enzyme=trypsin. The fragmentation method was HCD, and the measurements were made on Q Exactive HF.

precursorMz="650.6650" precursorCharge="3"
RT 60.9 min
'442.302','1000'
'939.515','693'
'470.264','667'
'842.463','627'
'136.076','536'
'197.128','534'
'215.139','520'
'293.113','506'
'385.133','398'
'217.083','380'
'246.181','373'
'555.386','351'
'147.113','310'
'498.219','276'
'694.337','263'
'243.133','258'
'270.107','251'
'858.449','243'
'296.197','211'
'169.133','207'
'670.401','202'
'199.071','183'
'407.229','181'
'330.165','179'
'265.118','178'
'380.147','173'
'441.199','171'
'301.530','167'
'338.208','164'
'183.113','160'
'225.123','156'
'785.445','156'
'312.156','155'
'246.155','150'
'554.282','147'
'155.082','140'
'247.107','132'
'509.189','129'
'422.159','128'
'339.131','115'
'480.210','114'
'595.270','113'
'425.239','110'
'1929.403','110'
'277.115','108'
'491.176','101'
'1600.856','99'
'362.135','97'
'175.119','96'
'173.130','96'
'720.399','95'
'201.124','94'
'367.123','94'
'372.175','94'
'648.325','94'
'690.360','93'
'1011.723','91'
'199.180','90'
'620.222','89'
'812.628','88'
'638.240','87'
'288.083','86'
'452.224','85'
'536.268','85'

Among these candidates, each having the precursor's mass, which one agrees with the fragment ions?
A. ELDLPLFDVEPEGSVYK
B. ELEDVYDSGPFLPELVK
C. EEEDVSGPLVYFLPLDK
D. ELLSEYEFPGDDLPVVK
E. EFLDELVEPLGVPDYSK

Option D: ELLSEYEFPGDDLPVVK.

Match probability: 0.99
Peak annotations: y1 at 147.113, y2 at 246.181, y3²⁺ at 173.130, y4 at 442.302, y5 at 555.386, y7 at 785.445, y8 at 842.463, y9 at 939.515, y9²⁺ at 470.264, b2 at 243.133, b2-H2O at 225.123, b3-H2O at 338.208, b4-H2O at 425.239, b5-H2O at 554.282, a2 at 215.139, internal PG at 155.082, internal PV-CO at 169.133, internal LS-H2O at 183.113, internal PV at 197.128, internal SE-H2O at 199.071, internal LS at 201.124, internal SE at 217.083, internal EY-CO at 265.118, internal PGD at 270.107, internal GDD at 288.083, internal EY at 293.113, internal PVV at 296.197, internal LSE-H2O at 312.156, internal LSE at 330.165, internal SEY-H2O at 362.135, internal SEY at 380.147, internal PGDD at 385.133, internal EYE at 422.159, internal DDLP at 441.199, internal PGDDL at 498.219, internal SEYE at 509.189, internal PGDDLP at 595.270, imm Y at 136.076